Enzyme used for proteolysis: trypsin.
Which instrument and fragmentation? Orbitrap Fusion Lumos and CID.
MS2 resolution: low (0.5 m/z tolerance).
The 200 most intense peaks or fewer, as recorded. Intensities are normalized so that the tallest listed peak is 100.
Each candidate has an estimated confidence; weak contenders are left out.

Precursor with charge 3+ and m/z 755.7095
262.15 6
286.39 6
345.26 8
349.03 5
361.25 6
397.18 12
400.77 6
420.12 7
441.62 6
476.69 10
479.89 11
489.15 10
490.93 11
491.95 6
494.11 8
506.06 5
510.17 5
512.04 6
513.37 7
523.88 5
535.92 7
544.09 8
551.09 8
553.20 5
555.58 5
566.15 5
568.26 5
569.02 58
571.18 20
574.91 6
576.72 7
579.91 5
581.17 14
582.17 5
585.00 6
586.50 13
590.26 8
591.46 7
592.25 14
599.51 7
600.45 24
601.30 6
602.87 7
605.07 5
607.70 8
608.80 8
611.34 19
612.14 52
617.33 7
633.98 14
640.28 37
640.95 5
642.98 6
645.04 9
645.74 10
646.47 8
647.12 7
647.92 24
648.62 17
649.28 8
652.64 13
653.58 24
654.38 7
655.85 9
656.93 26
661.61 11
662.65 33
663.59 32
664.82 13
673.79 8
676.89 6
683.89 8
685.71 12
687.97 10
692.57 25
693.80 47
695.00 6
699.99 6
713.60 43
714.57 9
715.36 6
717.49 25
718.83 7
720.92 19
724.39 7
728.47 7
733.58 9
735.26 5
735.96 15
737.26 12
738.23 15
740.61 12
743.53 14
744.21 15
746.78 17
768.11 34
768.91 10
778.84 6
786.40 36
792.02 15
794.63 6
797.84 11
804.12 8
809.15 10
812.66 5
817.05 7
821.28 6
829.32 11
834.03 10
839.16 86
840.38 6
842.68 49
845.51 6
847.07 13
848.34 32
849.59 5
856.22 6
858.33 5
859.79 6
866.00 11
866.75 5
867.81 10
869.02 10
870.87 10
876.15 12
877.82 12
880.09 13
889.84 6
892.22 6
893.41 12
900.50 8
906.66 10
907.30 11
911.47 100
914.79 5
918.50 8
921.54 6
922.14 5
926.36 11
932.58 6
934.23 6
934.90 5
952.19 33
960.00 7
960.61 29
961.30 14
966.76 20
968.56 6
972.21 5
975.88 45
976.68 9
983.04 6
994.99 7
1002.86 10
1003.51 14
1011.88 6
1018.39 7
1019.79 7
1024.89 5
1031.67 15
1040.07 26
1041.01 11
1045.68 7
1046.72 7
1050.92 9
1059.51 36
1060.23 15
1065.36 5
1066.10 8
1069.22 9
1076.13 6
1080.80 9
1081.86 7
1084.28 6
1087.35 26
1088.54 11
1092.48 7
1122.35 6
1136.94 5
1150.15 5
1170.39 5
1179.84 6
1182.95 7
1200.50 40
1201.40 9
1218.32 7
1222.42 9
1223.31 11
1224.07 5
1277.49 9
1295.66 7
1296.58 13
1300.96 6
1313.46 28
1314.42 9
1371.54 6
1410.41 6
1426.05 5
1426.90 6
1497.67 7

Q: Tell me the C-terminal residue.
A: Lysine, i.e. K.

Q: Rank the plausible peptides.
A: {"NAEEHLDYDILLAQAGDHLK": "99%"}

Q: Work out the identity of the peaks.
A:
397.18 → y3+
512.04 → y4+
569.02 → y5+
640.28 → y6+
768.11 → y7+
839.16 → y8+
952.19 → y9+
476.69 → y9++
1065.36 → y10+
786.40 → y14++
842.68 → y15++
911.47 → y16++
975.88 → y17++
809.15 → b7+
972.21 → b8+
1087.35 → b9+
1200.50 → b10+
1313.46 → b11+
713.60 → b12++
1497.67 → b13+
1003.51 → b18++
494.11 → y4-H2O+
1069.22 → b9-H2O+
1088.54 → b9+ isotope
1201.40 → b10+ isotope
1314.42 → b11+ isotope

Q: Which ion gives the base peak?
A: m/z 911.47 is labelled y16++, which refers to the last 16 residues (HLDYDILLAQAGDHLK), charge 2+.

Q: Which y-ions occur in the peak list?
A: y3, y4, y5, y6, y7, y8, y9, y10, y14, y15, y16 and y17.

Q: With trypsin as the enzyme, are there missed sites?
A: None present.

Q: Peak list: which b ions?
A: b7, b8, b9, b10, b11, b12, b13 and b18.